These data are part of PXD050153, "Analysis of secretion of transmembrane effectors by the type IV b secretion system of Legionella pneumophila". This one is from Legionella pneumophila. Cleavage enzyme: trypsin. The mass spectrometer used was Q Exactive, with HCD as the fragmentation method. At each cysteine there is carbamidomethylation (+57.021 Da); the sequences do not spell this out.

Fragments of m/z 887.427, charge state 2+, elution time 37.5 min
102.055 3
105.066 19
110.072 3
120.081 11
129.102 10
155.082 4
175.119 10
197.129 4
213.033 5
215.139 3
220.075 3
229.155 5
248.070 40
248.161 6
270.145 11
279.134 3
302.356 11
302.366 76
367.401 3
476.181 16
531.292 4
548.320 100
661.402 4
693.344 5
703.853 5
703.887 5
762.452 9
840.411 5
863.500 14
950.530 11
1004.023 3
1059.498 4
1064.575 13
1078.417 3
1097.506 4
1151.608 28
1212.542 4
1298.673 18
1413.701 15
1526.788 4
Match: SCIDFSNSTTIPLYR (confident, 99%)
Modifications: only the fixed ones
Formula: C77H120N20O26S
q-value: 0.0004
Peak annotations: [(120.081, "F immonium"), (175.119, "y1"), (197.129, "internal TI-18"), (215.139, "internal TI"), (220.075, "a2"), (248.070, "b2"), (476.181, "b4"), (531.292, "y4-17"), (548.320, "y4"), (661.402, "y5"), (762.452, "y6"), (863.500, "y7"), (950.530, "y8"), (1064.575, "y9"), (1151.608, "y10"), (1298.673, "y11"), (1413.701, "y12"), (1526.788, "y13")]